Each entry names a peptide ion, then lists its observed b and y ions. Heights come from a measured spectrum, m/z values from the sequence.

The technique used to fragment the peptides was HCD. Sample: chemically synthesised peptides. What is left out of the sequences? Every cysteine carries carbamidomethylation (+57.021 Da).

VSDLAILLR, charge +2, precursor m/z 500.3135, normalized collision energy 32
175.119[48] y1
187.108[18] b2
302.135[39] b3
401.287[30] y3
514.371[37] y4
585.408[79] y5
698.492[47] y6
813.519[75] y7
900.551[100] y8

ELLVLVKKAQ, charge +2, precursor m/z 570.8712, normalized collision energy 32
147.076[23] y1
218.114[9] y2
243.134[94] b2
343.732[19] y6²⁺
346.208[38] y3
356.218[61] b3
393.266[23] y7²⁺
449.808[40] y8²⁺
455.286[24] b4
474.303[49] y4
497.837[2] b9²⁺
506.350[10] y9²⁺
568.370[6] b5
573.372[60] y5
667.439[3] b6
686.456[100] y6
785.524[55] y7
898.608[22] y8
923.629[3] b8
994.666[7] b9

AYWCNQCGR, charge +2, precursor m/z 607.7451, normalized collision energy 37
175.119[10] y1
232.140[14] y2
235.108[7] b2
392.171[18] y3
520.230[14] y4
634.273[47] y5
794.303[100] y6
980.383[53] y7

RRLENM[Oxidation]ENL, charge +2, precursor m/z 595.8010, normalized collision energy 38
132.102[40] y1
246.145[50] y2
278.172[70] b4²⁺
313.210[30] b2
335.193[100] b5²⁺
408.711[20] b6²⁺
426.294[20] b3
473.232[70] b7²⁺
530.254[60] b8²⁺
669.379[30] b5

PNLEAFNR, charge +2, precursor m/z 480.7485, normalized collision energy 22
175.119[4] y1
212.103[100] b2
289.162[10] y2
325.187[41] b3
375.201[1] y6²⁺
432.222[4] y7²⁺
436.230[29] y3
454.230[20] b4
507.267[76] y4
525.267[7] b5
636.310[70] y5
672.335[2] b6
749.394[82] y6
863.437[46] y7

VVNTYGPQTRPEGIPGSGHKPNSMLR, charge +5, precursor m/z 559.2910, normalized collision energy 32
175.119[7] y1
199.144[32] b2
288.203[1] y2
313.187[9] b3
359.189[10] y6²⁺
376.198[2] y10³⁺
395.205[2] y11³⁺
414.235[6] b4
419.243[1] y3
423.237[8] y7²⁺
427.556[89] y12³⁺
491.766[8] y8²⁺
506.276[4] y4
520.277[6] y9²⁺
558.793[2] b10²⁺
559.623[2] y16³⁺
563.793[16] y10²⁺
577.298[2] b5
592.304[40] y11²⁺
611.656[2] y17³⁺
620.318[5] y5
634.320[4] b6
640.830[100] y12²⁺
645.339[17] y18³⁺
688.025[8] y19³⁺
700.352[5] b13²⁺
717.371[98] y6
720.376[33] y20³⁺
725.883[2] y14²⁺
739.383[72] y21³⁺
793.738[36] y22³⁺
827.420[5] y23³⁺
838.930[3] y16²⁺
845.466[15] y7
865.435[1] y24³⁺
982.525[2] y8
1039.547[1] y9
1116.580[1] b10
1280.653[3] y12

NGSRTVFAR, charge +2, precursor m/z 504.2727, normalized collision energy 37
172.072[18] b2
175.119[100] y1
246.156[16] y2
259.104[4] b3
375.224[3] y6²⁺
393.224[40] y3
415.205[12] b4
418.741[4] y7²⁺
447.251[7] y8²⁺
492.293[37] y4
516.253[7] b5
593.341[61] y5
615.321[30] b6
762.389[34] b7
833.426[29] b8